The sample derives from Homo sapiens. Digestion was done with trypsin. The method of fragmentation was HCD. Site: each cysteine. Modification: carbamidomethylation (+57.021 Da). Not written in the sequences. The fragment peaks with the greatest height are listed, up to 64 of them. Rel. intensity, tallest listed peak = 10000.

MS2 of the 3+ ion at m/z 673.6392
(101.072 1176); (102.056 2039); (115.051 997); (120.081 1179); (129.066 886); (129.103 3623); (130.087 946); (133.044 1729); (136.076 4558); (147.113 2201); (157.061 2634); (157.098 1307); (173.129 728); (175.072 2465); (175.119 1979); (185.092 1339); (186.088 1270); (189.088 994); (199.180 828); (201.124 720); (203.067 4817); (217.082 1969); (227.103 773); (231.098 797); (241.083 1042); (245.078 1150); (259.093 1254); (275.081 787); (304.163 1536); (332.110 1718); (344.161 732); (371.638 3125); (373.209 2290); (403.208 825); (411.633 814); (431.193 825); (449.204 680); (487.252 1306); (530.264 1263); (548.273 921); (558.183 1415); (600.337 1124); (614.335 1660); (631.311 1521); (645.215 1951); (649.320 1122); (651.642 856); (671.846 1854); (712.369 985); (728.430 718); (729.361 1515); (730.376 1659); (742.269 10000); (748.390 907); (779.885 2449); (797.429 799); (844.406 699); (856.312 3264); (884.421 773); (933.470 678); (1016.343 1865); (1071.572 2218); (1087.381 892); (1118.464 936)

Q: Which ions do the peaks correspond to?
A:
imm(E) 102.056
y1-H2O 129.103
y1-NH3 130.087
y1 147.113
a2 175.072
b2 203.067
b3 332.110
y3 373.209
y4 487.252
y5 600.337
y11++ 614.335
y12++ 671.846
y6 728.430
y13++ 729.361
y14++ 779.885
y15++ 844.406
y9 1071.572

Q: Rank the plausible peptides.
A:
#1 SDEETDDGVDDLKINPEK	99%